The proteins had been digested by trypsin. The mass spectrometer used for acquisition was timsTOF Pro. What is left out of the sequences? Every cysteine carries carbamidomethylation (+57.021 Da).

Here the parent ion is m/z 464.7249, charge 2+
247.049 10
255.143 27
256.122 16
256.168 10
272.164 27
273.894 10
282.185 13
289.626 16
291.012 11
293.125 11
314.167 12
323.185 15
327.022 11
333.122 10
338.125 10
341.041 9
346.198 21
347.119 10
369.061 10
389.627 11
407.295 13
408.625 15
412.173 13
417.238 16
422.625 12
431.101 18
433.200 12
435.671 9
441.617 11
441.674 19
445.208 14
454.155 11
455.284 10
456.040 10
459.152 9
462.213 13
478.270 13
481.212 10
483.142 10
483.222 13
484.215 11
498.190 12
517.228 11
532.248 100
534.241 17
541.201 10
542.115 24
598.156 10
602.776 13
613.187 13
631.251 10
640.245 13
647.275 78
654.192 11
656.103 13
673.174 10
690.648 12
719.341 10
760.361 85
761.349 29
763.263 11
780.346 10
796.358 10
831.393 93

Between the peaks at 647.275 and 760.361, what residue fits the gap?
Gap of 113.086 observed, consistent with residue mass 113.084 for leucine or isoleucine (L/I).

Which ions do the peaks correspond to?
272.164 y2 +PR, 532.248 y4 +ME, 647.275 y5 +D, 760.361 y6 +L, 831.393 y7 +A, 282.185 b3 +PAL, 255.143 y2-NH3

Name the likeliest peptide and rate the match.
PALDMEPR (98%)

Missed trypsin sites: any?
Missed sites: 0.

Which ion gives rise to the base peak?
m/z 532.248 = y4; the last 4 residues (MEPR), charge 1+.

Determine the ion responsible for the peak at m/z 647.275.
At m/z 647.275 the ion is y5, which denotes the last 5 residues (DMEPR), charge 1+.

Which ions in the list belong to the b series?
b3.